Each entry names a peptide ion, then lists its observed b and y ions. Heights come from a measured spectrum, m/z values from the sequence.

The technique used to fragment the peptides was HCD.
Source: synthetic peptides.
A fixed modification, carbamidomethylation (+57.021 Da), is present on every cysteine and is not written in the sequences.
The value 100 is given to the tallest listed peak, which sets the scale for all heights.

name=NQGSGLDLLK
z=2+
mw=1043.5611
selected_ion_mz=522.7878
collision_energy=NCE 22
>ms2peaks
802.467 <100> (y8) | 243.109 <74> (b2) | 658.413 <14> (y6) | 465.766 <13> (y9^2) | 745.445 <12> (y7)
147.113 <9> (y1) | 488.308 <7> (y4) | 300.130 <6> (b3) | 387.162 <5> (b4) | 260.197 <5> (y2)
373.281 <4> (y3) | 601.392 <3> (y5) | 898.463 <1> (b9) | 672.295 <1> (b7) | 557.268 <1> (b6)
930.525 <1> (y9) | 785.379 <1> (b8) | 444.184 <1> (b5) | 373.226 <1> (y7^2) | 401.737 <1> (y8^2)

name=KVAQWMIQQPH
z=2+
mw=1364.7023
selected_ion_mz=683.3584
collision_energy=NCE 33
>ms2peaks
253.130 <100> (y2) | 156.077 <67> (y1) | 622.331 <11> (y5) | 753.371 <11> (y6) | 744.386 <10> (b6)
939.451 <10> (y7) | 857.470 <10> (b7) | 509.247 <9> (y4) | 381.188 <7> (y3) | 228.171 <7> (b2)
985.529 <7> (b8) | 1138.546 <7> (y9) | 1113.587 <6> (b9) | 299.208 <6> (b3) | 613.346 <5> (b5)
427.266 <4> (b4) | 1237.615 <2> (y10) | 372.697 <1> (b6^2) | 1067.509 <1> (y8)

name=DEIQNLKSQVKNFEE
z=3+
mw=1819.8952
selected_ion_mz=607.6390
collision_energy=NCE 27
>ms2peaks
788.920 <100> (y13^2) | 245.077 <98> (b2) | 732.378 <77> (y12^2) | 668.349 <47> (y11^2) | 148.060 <34> (y1)
358.161 <16> (b3) | 837.428 <14> (b14^2) | 666.309 <13> (y5) | 554.785 <11> (y9^2) | 980.468 <10> (y8)
611.327 <10> (y10^2) | 765.378 <8> (y6) | 772.907 <7> (b13^2) | 713.346 <6> (b6) | 699.373 <4> (b12^2)
1108.563 <3> (y9) | 486.219 <3> (b4) | 1155.600 <3> (b10) | 277.103 <3> (y2) | 538.214 <2> (y4)
421.224 <2> (b7^2) | 1056.532 <2> (b9)

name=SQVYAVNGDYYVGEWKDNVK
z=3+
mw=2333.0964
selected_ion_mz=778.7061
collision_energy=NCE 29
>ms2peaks
216.098 <100> (b2) | 1010.476 <36> (y17^2) | 315.166 <35> (b3) | 975.489 <32> (y8) | 843.892 <25> (y14^2)
928.944 <24> (y16^2) | 893.426 <23> (y15^2) | 1060.010 <14> (y18^2) | 1074.558 <13> (y9) | 1237.621 <11> (y10)
147.113 <10> (y1) | 789.425 <8> (y6) | 1400.684 <7> (y11) | 1686.776 <6> (y14) | 475.251 <6> (y4)
603.346 <5> (y5) | 360.224 <5> (y3) | 700.846 <5> (y11^2) | 786.870 <5> (y13^2) | 549.267 <4> (b5)
758.359 <4> (y12^2) | 246.181 <4> (y2) | 1572.733 <3> (y13) | 619.314 <3> (y10^2) | 1515.711 <2> (y12)
987.947 <2> (b17^2) | 537.783 <2> (y9^2) | 648.335 <2> (b6) | 478.230 <2> (b4)

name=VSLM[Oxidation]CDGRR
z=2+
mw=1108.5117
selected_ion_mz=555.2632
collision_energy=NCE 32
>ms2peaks
175.119 <100> (y1) | 388.242 <73> (y3) | 505.729 <42> (y8^2) | 187.108 <29> (b2) | 462.213 <22> (y7^2)
447.227 <16> (b4) | 935.407 <15> (b8) | 722.285 <14> (b6) | 300.192 <9> (b3) | 332.153 <9> (y5^2)
405.671 <6> (y6^2) | 503.268 <6> (y4)

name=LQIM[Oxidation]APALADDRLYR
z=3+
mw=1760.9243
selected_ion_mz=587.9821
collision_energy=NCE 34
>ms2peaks
595.320 <100> (y10^2) | 242.150 <80> (b2) | 630.838 <71> (y11^2) | 361.701 <45> (y5^2) | 760.898 <45> (y13^2)
704.356 <43> (y12^2) | 175.119 <19> (y1) | 607.367 <14> (y4) | 304.187 <13> (y4^2) | 722.394 <8> (y5)
355.234 <8> (b3) | 546.793 <7> (y9^2) | 451.266 <6> (y3) | 511.275 <5> (y8^2) | 454.733 <3> (y7^2)
338.182 <3> (y2) | 1189.632 <2> (y10) | 824.927 <2> (y14^2) | 419.214 <2> (y6^2) | 502.269 <2> (b4)
908.458 <2> (y7) | 837.421 <1> (y6) | 573.307 <1> (b5) | 1260.670 <1> (y11) | 1021.543 <1> (y8)
1092.580 <1> (y9) | 1155.571 <1> (b11)

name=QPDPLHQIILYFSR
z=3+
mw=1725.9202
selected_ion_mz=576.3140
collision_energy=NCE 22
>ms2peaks
685.367 <100> (y5) | 572.283 <79> (y4) | 798.451 <32> (y6) | 409.219 <29> (y3) | 343.187 <16> (y5^2)
693.898 <16> (y11^2) | 286.645 <10> (y4^2) | 911.535 <7> (y7) | 751.412 <6> (y12^2) | 588.830 <5> (y9^2)
262.151 <5> (y2) | 799.938 <5> (y13^2) | 521.788 <4> (b9^2) | 465.246 <4> (b8^2) | 645.372 <3> (y10^2)
520.300 <2> (y8^2) | 408.704 <1> (b7^2) | 344.674 <1> (b6^2) | 1039.594 <1> (y8) | 175.119 <1> (y1)

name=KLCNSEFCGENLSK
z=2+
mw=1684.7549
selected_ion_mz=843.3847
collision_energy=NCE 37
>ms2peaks
234.145 <100> (y2) | 147.113 <50> (y1) | 954.435 <42> (y8) | 807.367 <39> (y7) | 461.272 <37> (y4)
1339.541 <35> (b11) | 347.229 <28> (y3) | 732.334 <28> (b6) | 1225.498 <26> (b10) | 647.336 <24> (y6)
1083.478 <22> (y9) | 879.403 <21> (b7) | 402.217 <18> (b3) | 1170.510 <18> (y10) | 1444.583 <17> (y12)
1096.455 <17> (b9) | 1039.434 <16> (b8) | 1284.552 <15> (y11)

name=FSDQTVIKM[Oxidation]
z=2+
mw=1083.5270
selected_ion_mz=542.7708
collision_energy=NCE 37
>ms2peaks
294.148 <100> (y2) | 407.232 <47> (y3) | 166.053 <32> (y1) | 235.108 <25> (b2) | 607.348 <18> (y5)
506.301 <14> (y4) | 937.466 <11> (y8) | 850.434 <8> (y7) | 350.135 <8> (b3) | 735.407 <5> (y6)
478.193 <4> (b4) | 579.241 <4> (b5) | 678.309 <1> (b6)

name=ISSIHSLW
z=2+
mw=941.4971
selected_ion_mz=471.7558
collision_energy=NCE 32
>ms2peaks
829.420 <100> (y7) | 205.097 <63> (y1) | 625.330 <59> (b6) | 542.272 <53> (y4) | 201.123 <34> (b2)
538.298 <28> (b5) | 742.388 <28> (y6)